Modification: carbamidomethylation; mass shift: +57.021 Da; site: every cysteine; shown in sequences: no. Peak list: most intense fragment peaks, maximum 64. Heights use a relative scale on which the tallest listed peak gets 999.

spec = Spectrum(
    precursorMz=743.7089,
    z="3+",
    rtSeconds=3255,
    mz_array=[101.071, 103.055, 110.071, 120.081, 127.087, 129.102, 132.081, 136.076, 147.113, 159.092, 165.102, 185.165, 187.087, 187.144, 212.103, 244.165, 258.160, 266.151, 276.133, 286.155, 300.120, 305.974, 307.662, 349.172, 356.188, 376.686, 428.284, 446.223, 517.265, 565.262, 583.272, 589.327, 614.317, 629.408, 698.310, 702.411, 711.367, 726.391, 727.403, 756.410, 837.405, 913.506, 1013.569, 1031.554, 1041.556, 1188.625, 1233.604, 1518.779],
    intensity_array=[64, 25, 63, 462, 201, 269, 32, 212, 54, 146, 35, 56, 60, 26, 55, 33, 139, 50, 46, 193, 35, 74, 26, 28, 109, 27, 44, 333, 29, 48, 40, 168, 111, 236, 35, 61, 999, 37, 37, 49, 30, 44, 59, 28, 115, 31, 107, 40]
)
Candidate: VWFRIPNQFQSDPPAPSDK (99%)
Formula: C103H149N27O29
Mass error: +1.5 ppm
Share of listed intensity explained: 71%
Backbone bonds with an ion: 12 of 18
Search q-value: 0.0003
Protein match: Heme-binding protein 1 (HEBP1, Q9NRV9)
Taxon: Homo sapiens
Residues the ladder does not order: V1-W2, F3-R4, P6-N7, Q10-D12, S17-D18
Marked peaks: y1 147.113 | y3 349.172 | y4 446.223 | y5 517.265 | y6 614.317 | y6^2 307.662 | y7 711.367 | y7^2 356.188 | b2 286.155 | b4 589.327 | b5 702.411 | b7 913.506 | b8 1041.556 | b9 1188.625 | y1-18 129.102 | a2 258.160 | a8 1013.569 | internal PN 212.103 | internal PPA 266.151 | internal QF 276.133 | internal SDP 300.120 | internal PPAPSD 565.262 | imm Q 101.071 | imm F 120.081 | imm W 159.092

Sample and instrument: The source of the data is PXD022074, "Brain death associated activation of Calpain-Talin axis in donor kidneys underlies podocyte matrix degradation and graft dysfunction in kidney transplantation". Taxon: Homo sapiens. Recorded for this sample: run type: fraction series; material: kidney cortex biopsy, pooled; fraction: gel slice 20. Proteolysis: trypsin. Spectra were acquired on Q Exactive HF.